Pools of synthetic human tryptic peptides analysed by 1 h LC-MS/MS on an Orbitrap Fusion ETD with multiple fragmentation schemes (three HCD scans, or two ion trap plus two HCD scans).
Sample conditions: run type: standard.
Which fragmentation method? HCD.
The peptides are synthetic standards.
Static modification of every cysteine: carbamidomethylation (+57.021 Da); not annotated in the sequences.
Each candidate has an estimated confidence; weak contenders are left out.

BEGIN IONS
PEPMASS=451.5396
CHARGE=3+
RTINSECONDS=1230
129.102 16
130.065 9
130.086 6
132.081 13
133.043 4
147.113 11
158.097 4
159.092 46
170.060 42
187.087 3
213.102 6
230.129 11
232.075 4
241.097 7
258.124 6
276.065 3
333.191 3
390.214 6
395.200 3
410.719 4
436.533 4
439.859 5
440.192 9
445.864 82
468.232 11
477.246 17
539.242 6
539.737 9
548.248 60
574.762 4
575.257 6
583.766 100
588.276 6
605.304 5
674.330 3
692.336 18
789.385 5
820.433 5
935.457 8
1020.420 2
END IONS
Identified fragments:
y1 +K	147.11
y2 +W	333.19
y3 +G	390.21
y4 +S	477.25
y5 +Q	605.30
y6 +S	692.34
y7 +K	820.43
y7^2+	410.72
y8 +D	935.46
y8^2+	468.23
y9^2+ +C	548.25
y10^2+ +A	583.77
b2 +WA	258.12
b9	1020.42
y1-H2O	129.10
y1-NH3	130.09
y5-NH3	588.28
y6-H2O	674.33
y9-H2O^2+	539.24
y9-NH3^2+	539.74
y10-H2O^2+	574.76
y10-NH3^2+	575.26
a2	230.13
p-NH3^3+	445.86
AC internal	232.08
CD internal	276.07
imm C(cam)	133.04
imm W	159.09
Proposed peptide: WACDKSQSGWK, probability 0.99
Mods: only the fixed ones
Molecular formula: C59H85N17O18S
Theoretical neutral mass: 1351.5979 Da
Share of listed intensity explained: 81%
Order not fixed by the main ion series: none